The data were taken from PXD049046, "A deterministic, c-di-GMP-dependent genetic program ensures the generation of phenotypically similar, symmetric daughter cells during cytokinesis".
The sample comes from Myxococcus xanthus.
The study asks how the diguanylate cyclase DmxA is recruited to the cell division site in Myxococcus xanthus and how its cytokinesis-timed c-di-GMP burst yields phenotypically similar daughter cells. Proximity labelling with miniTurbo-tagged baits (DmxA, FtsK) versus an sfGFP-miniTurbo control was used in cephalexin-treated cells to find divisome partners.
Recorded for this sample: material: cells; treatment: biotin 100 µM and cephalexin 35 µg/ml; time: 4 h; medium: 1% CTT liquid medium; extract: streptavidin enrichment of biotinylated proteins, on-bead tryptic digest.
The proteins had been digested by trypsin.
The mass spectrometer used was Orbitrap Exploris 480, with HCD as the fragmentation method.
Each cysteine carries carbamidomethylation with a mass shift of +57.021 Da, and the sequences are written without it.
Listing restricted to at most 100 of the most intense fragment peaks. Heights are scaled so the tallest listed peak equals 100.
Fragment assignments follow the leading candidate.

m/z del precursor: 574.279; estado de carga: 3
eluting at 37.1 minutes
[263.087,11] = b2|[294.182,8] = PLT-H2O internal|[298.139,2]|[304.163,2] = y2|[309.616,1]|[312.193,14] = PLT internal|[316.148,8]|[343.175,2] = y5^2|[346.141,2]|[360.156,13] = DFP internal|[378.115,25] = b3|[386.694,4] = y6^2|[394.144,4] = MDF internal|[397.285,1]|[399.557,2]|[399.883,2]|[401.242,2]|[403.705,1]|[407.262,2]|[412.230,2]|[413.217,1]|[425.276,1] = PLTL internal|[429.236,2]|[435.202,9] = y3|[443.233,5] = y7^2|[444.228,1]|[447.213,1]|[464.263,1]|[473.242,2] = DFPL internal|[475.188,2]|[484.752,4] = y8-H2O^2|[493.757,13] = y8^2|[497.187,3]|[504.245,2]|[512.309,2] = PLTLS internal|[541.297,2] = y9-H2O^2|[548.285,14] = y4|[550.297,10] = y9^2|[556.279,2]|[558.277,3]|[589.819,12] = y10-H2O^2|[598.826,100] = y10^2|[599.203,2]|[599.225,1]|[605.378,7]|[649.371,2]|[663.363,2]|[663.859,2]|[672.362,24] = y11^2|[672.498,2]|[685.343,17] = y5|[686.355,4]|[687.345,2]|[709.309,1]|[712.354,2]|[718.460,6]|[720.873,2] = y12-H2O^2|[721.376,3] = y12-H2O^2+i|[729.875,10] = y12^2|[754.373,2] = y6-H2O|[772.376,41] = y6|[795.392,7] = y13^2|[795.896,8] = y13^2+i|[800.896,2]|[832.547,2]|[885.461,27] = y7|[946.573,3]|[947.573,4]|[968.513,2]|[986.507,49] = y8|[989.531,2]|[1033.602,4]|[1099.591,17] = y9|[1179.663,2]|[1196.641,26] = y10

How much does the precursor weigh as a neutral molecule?
With 1.00728 as the proton mass, (m/z − 1.00728) × 3 = 1719.815 Da.

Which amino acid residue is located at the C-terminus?
It is arginine (R).

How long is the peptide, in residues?
Its length is 14 residues.

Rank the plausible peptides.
{"MMDFPLTLSHLMER": 0.99}
Likely also present: LSDLLFVLAR (2+, m/z 573.85): 316.148: b3, 429.236: b4, 605.378: y5, 718.460: y6, 946.573: y8, 1033.602: y9